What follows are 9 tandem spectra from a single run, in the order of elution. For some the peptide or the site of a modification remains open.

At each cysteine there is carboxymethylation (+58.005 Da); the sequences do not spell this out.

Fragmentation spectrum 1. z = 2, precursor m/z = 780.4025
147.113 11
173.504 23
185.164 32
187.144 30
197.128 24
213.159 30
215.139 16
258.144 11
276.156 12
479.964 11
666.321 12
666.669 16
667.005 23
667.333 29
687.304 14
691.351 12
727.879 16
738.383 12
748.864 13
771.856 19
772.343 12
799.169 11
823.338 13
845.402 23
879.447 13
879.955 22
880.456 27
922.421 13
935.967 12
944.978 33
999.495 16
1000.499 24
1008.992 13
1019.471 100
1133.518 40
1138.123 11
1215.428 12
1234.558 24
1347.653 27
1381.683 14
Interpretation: IVLTNPVCTEVGEK
Assignment confidence: 99%
Runners-up: none close
Marked peaks: y1 +K (147.113), y2 +E (276.156), y7 (823.338), y8 +V (922.421), y9 +P (1019.471), y10 +N (1133.518), y11 +T (1234.558), y12 +L (1347.653), b2 +IV (213.159), y2-H2O (258.144), b8-H2O (880.456), a2 (185.164), internal LT-CO (187.144), internal PV (197.128), internal LT (215.139), internal PVCTEV (687.304)

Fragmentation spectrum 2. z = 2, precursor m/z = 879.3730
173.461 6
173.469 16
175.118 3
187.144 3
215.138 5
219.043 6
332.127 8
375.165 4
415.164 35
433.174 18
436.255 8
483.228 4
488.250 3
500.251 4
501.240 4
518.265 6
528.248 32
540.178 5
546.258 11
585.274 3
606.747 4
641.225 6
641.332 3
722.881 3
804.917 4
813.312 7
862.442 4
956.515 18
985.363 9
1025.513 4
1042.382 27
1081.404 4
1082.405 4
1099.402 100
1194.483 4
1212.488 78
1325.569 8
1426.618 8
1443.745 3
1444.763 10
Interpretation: GCITIIGGGDTATCCAK
Assignment confidence: 99%
Runners-up: none close
Marked peaks: y4 (540.178), y5 +T (641.225), y7 +TA (813.312), y9 +GD (985.363), y10 +G (1042.382), y11 +G (1099.402), y12 +I (1212.488), y12++ (606.747), y13 +I (1325.569), y14 +T (1426.618), b2 +GC (219.043), b3 +I (332.127), b4 +T (433.174), b5 +I (546.258), y12-H2O (1194.483), b4-H2O (415.164), b5-H2O (528.248), b6-H2O (641.332), a5 (518.265), internal IT-CO (187.144), internal IT (215.138)

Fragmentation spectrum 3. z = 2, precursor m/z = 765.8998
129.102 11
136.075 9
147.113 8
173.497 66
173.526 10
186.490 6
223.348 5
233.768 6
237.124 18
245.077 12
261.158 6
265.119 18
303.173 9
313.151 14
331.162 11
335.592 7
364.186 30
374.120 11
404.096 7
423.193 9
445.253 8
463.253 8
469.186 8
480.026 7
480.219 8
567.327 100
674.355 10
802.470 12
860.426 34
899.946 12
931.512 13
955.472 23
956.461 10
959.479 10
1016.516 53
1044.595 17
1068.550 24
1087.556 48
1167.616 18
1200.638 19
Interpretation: GSSVIAGVWLEEAGR
Assignment confidence: 98%
Runners-up: none close
Marked peaks: y3 +AGR (303.173), y6 +LEE (674.355), y7 +W (860.426), y9 +GV (1016.516), y10 +A (1087.556), y11 +I (1200.638), b4 (331.162), b4-H2O (313.151)
Likely interfering peptide: TYVVLSWDPPTPR (2+, m/z 765.90): b2 (265.119), b3 (364.186), b4 (463.253), y5 (567.327), y9 (1068.550), y10 (1167.616)

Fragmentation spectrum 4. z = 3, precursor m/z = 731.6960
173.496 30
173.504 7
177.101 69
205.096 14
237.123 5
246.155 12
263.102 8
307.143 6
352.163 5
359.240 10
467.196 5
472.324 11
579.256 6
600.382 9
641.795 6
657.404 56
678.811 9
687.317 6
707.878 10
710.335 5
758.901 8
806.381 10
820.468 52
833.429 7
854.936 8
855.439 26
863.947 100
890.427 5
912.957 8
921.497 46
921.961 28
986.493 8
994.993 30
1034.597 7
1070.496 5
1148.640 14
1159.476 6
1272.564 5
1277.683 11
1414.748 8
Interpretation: GFFDPNTHENLTYGQLLAR
Assignment confidence: 99%
Runners-up: none close
Marked peaks: y2 +AR (246.155), y3 +L (359.240), y4 +L (472.324), y5 +Q (600.382), y6 +G (657.404), y7 +Y (820.468), y9 +LT (1034.597), y10 +N (1148.640), y11 +E (1277.683), y12 +H (1414.748), y12++ (707.878), y15++ +PNT (863.947), y17++ +FD (994.993), b2 +GF (205.096), b3 +F (352.163), b4 +D (467.196), b10 (1159.476), b11 +L (1272.564), y15-H2O++ (854.936), y15-NH3++ (855.439), a2 (177.101), internal FD (263.102), internal PNTHE (579.256)

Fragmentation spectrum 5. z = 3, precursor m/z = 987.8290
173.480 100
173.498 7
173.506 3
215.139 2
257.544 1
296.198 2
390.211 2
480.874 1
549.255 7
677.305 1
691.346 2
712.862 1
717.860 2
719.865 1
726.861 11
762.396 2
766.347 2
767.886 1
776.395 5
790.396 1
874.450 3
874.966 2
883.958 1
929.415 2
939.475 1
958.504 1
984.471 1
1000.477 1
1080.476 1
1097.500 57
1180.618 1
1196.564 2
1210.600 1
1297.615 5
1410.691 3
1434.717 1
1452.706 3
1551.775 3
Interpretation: EIAEAYLGHPVSNAVITVPAYFNDSQR
Assignment confidence: 99%
Runners-up: none close
Marked peaks: y3 +SQR (390.211), y6 +FND (766.347), y7 +Y (929.415), y9 +PA (1097.500), y9++ (549.255), y10 +V (1196.564), y11 +T (1297.615), y12 +I (1410.691), b6 (677.305), b7 +L (790.396), b9 +GH (984.471), b11 +PV (1180.618), b13++ +SN (691.346), b14 +A (1452.706), b14++ (726.861), b15 +V (1551.775), b15++ (776.395), y9-NH3 (1080.476), b14-H2O (1434.717), b14-H2O++ (717.860), b15-NH3++ (767.886), b17-H2O++ (874.450), a2 (215.139)

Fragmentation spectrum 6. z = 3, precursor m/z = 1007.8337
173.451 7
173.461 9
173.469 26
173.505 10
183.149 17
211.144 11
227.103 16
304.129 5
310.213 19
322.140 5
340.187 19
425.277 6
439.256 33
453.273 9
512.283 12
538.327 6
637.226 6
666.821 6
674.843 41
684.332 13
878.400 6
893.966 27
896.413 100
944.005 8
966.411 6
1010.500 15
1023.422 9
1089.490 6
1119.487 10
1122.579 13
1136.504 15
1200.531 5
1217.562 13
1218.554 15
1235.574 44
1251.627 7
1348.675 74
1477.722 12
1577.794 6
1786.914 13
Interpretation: YASICQQNGIVPIVEPEILPDGDHDLK
Assignment confidence: 90%
Runners-up: none close
Marked peaks: y4 (512.283), y6 +GD (684.332), y8 +PD (896.413), y10 +IL (1122.579), y11 +E (1251.627), y12 +P (1348.675), y12++ (674.843), y13 +E (1477.722), y16 +PIV (1786.914), y16++ (893.966), b3 +YAS (322.140), b9 (1023.422), b10 +I (1136.504), b11 +V (1235.574), y8-H2O (878.400), b3-H2O (304.129), b10-NH3 (1119.487), b11-H2O (1217.562), b11-NH3 (1218.554), internal PI-CO (183.149), internal PI (211.144), internal EP (227.103), internal IVP (310.213), internal PEI (340.187), internal PIVE (439.256), internal PEIL (453.273), internal PDGDHD (637.226)

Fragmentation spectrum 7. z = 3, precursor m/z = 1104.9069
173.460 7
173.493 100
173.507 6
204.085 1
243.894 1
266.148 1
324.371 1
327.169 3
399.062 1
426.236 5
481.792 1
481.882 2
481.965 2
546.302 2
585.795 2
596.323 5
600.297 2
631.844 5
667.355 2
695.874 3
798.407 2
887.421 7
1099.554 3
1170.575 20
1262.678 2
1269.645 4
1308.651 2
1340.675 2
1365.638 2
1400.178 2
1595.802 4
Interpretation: LAAGGETPPAAALAAAGVDLPGTAVPSVPEDAAAASR
Assignment confidence: 60%
Runners-up: another sequence or form 40%
Marked peaks: y6 (546.302), y9 +PED (887.421), y12 +PSV (1170.575), y12++ (585.795), y13 +V (1269.645), y14 +A (1340.675), y17 +PGT (1595.802), y17++ (798.407), b7 (600.297), b15 (1262.678), internal PPA (266.148), internal PGTA (327.169), internal PGTAV (426.236)

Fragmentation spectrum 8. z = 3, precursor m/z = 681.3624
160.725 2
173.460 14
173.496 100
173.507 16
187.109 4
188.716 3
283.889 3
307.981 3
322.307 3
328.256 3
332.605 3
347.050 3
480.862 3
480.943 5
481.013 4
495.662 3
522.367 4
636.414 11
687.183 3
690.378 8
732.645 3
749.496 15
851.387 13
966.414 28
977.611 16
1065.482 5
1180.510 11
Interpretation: LPVVIGGLLDVDCSEDVIK
Assignment confidence: 90%
Runners-up: none close
Marked peaks: y7 (851.387), y8 +D (966.414), y9 +V (1065.482), y10 +D (1180.510), b5 (522.367), b7 +GG (636.414), b8 +L (749.496), b10 +LD (977.611)

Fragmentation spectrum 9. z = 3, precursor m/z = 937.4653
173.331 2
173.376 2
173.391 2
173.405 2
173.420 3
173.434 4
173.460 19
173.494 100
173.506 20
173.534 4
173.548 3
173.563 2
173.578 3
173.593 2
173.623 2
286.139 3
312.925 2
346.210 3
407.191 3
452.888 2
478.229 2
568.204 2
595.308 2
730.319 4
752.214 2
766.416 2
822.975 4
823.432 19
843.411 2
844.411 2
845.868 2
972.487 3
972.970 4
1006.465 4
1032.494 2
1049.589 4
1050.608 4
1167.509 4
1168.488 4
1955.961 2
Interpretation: DGILSDEIYCPPETAVLLGSYAVQAK
Assignment confidence: 90%
Runners-up: none close
Marked peaks: y3 +QAK (346.210), y7 (766.416), y8 +G (823.432), y10 +LL (1049.589), b3 +DGI (286.139), b7 (730.319), b8 +I (843.411), b9 +Y (1006.465), b10 +C (1167.509), b8 iso1 (844.411)

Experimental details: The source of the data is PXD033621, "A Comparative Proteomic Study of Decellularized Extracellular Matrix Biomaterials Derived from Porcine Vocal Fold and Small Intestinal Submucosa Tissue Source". Taxon: Sus scrofa. Recorded for this sample: material: vocal fold; treatment: native (not decellularized). enzyme=trypsin. What were the spectra measured on? Orbitrap Fusion.